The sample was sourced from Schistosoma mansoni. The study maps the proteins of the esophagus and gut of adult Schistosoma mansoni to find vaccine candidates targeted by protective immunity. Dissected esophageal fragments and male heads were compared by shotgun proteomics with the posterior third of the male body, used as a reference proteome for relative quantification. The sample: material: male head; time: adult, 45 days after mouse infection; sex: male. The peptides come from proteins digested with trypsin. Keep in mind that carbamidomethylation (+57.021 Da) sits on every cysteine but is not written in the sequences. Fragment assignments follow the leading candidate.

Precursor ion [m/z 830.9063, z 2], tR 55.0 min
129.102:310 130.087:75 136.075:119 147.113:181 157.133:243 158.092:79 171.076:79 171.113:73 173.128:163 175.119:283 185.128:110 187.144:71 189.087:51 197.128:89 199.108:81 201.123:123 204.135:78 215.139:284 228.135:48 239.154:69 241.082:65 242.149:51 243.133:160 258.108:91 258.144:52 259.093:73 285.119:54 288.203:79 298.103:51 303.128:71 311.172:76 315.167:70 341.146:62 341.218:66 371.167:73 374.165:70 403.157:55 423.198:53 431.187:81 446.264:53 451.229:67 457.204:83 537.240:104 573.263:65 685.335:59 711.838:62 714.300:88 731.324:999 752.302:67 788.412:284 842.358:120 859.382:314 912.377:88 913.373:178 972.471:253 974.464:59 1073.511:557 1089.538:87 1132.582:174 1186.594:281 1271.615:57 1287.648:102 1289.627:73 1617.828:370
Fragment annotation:
y1-17 158.092
b2-18 171.076
y1 175.119
TL-28 internal 187.144
b2 189.087
TL-18 internal 197.128
TL internal 215.139
LQ internal 242.149
b3-18 285.119
b3 303.128
b4 374.165
b5-18 457.204
y6-17 714.300
y6 731.324
y7-17 842.358
y7 859.382
y8 972.471
y9 1073.511
y10 1186.594
y11 1287.648
ID: STNATLTLQPNANCR
Chance of being right: 99%
Mods: only the fixed ones
Monoisotopic mass: 1659.7999 Da
Matched intensity: 46%
Bond coverage: 9 of 14
Protein: Cysteine and histidine-rich domain (Chord)-containing, zinc binding protein, putative (G4LYA2)
Position in protein: 222-236
Precursor neutral mass: 1659.798 Da